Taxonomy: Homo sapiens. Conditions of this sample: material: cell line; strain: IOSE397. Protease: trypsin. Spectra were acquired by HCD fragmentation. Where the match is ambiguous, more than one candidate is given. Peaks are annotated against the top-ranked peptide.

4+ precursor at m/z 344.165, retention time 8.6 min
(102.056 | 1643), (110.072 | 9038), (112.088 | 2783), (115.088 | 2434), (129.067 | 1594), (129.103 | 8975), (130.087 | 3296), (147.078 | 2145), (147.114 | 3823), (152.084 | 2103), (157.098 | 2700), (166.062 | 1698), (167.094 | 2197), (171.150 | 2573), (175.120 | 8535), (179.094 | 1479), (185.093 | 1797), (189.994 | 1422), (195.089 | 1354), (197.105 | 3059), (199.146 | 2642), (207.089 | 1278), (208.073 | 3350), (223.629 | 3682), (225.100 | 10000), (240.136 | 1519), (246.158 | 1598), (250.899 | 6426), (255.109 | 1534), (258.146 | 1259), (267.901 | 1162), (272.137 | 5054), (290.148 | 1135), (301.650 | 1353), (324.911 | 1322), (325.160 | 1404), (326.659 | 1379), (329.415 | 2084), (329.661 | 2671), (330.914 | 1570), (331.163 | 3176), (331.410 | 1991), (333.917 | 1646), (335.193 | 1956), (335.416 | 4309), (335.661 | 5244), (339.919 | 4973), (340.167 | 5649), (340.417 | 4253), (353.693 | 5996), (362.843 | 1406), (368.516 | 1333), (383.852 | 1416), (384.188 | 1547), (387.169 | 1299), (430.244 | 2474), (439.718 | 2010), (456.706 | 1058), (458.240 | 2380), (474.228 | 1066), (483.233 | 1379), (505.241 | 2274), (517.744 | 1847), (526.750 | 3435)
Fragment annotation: {"147.114": "y(1) +K", "353.693": "y(5)++", "439.718": "y(7)++ +GD", "483.233": "y(8)++ +S", "526.750": "y(9)++ +S", "383.852": "y(10)+++ +P", "225.100": "b(2) +SH", "129.103": "y(1)-H2O", "130.087": "y(1)-NH3", "258.146": "y(2)-H2O", "474.228": "y(8)-H2O++", "517.744": "y(9)-H2O++", "207.089": "b(2)-H2O", "197.105": "a(2)", "102.056": "Imm-E", "110.072": "Imm-H", "112.088": "Imm-R-NH3", "384.188": "y(10)+++ 13C"}
Candidates, best first:
1) SHPSSGDHRHEK (confidence 0.99)
Mods: none
Chemical formula: C55H84N22O20
Calculated mass: 1372.6232 Da
Cleavages seen: 6 of 11
From protein: WW domain-containing adapter protein with coiled-coil (WAC, Q9BTA9)
Species: Homo sapiens
Neutral mass: 1372.631 Da
Stretches of unproven order: S1-H2, G6-D7, H8-E11